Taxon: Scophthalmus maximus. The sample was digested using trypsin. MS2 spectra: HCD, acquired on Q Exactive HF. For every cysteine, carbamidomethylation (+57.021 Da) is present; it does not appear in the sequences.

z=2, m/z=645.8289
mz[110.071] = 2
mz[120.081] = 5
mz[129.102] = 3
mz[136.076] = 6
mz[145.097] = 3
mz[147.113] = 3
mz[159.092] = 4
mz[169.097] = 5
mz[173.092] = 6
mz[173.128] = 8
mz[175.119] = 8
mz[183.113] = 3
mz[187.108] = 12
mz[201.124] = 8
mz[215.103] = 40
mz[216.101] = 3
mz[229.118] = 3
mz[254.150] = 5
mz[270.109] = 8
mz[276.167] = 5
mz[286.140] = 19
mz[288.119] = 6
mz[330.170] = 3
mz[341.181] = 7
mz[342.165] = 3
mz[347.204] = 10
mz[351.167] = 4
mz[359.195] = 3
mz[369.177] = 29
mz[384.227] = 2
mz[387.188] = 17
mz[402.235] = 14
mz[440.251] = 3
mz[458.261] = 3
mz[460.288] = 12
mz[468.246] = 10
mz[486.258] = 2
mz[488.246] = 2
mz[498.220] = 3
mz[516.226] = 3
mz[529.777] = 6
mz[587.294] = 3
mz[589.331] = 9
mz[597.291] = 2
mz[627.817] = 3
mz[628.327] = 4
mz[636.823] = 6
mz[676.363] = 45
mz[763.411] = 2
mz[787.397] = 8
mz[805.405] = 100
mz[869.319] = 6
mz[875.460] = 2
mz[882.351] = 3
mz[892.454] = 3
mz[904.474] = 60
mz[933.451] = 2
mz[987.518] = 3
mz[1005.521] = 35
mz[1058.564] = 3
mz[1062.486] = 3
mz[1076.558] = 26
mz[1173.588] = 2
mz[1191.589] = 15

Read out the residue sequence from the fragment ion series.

The precursor at m/z 645.8289, charge 2+, has a neutral mass of 1289.643 Da.

Start at 19.018 (water plus a proton) and follow the y series from the C-terminus:
y1 175.119: +156.101 = R
y2 276.167: +101.048 = T
y3 347.204: +71.037 = A
y4 460.288: +113.084 = L/I
y5 589.331: +129.043 = E
y6 676.363: +87.032 = S
y7 805.405: +129.042 = E
y8 904.474: +99.069 = V
y9 1005.521: +101.047 = T
y10 1076.558: +71.037 = A
y11 1191.589: +115.031 = D
Gap from the last y ion to MH+: 99.06 = V

b ladder (N-terminus first), start = proton (1.007):
b2 215.103: +214.096 = perhaps D + V (order unknown)
b3 286.140: +71.037 = A
b4 387.188: +101.048 = T
b5 486.258: +99.070 = V

VDATVESEIATR, calculated mass 1289.646 Da, is the peptide that was matched. The masses do not tell L from I, so that choice is not read from the ladders.

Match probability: 99%
Labelled peaks: 145.097 AT-CO internal | 173.092 AT internal | 173.128 TV-CO internal | 175.119 y_1+ | 183.113 TV-H2O internal | 187.108 a_2+ | 201.124 TV internal | 215.103 b_2+ | 229.118 VE internal | 270.109 DAT-H2O internal | 276.167 y_2+ | 286.140 b_3+ | 288.119 DAT internal | 330.170 y_6-NH3++ | 347.204 y_3+ | 359.195 a_4+ | 369.177 b_4-H2O+ | 387.188 b_4+ | 458.261 a_5+ | 460.288 y_4+ | 468.246 b_5-H2O+ | 486.258 b_5+ | 529.777 y_10-H2O++ | 587.294 y_11-H2O++ | 589.331 y_5+ | 597.291 b_6-H2O+ | 636.823 parent-H2O++ | 676.363 y_6+ | 787.397 y_7-H2O+ | 805.405 y_7+ | 904.474 y_8+ | 987.518 y_9-H2O+ | 1005.521 y_9+ | 1076.558 y_10+ | 1191.589 y_11+